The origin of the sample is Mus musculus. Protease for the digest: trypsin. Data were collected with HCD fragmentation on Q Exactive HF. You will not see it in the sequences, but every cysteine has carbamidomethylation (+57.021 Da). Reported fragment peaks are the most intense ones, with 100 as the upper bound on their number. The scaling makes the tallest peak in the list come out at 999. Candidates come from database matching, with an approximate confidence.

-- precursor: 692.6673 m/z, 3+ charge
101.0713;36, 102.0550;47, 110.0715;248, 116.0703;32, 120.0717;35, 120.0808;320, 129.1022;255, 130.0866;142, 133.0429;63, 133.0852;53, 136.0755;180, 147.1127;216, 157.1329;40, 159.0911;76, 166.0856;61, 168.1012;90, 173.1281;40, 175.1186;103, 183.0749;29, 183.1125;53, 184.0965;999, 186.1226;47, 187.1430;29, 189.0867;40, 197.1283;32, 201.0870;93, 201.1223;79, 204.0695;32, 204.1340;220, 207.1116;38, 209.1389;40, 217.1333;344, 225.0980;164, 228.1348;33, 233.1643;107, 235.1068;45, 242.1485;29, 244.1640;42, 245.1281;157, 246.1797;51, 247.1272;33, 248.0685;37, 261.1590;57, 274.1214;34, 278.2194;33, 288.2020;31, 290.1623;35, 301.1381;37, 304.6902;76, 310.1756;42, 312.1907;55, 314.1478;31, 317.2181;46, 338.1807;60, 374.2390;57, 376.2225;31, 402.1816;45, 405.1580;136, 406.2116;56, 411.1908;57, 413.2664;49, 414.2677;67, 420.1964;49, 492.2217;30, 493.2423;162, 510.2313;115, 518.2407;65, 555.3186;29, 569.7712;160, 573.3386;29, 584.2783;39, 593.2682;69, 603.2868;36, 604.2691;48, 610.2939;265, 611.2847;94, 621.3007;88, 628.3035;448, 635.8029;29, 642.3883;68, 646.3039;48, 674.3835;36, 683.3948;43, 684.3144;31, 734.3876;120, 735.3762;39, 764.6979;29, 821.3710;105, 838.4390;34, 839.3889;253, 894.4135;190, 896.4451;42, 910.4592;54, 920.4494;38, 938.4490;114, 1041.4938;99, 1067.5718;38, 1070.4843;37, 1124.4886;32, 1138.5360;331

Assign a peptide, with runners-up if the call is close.
HSIGDTK(succ)VPFCLQSCVK 90%

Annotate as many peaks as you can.
147.1127: y_1, 246.1797: y_2, 406.2116: y_3, 493.2423: y_4, 247.1272: y_4^2+, 621.3007: y_5, 734.3876: y_6, 894.4135: y_7, 1041.4938: y_8, 1138.5360: y_9, 569.7712: y_9^2+, 225.0980: b_2, 338.1807: b_3, 510.2313: b_5, 611.2847: b_6, 839.3889: b_7, 420.1964: b_7^2+, 938.4490: b_8, 129.1022: y_1-H2O, 130.0866: y_1-NH3, 603.2868: y_5-H2O, 604.2691: y_5-NH3, 610.2939: y_10-H2O^2+, 492.2217: b_5-H2O, 593.2682: b_6-H2O, 821.3710: b_7-H2O, 411.1908: b_7-H2O^2+, 920.4494: b_8-H2O, 910.4592: a_8, 402.1816: internal CLQ, 405.1580: internal PFC, 518.2407: internal PFCL, 646.3039: internal PFCLQ, 101.0713: imm(Q), 110.0715: imm(H), 120.0808: imm(F), 133.0429: imm(C(cam))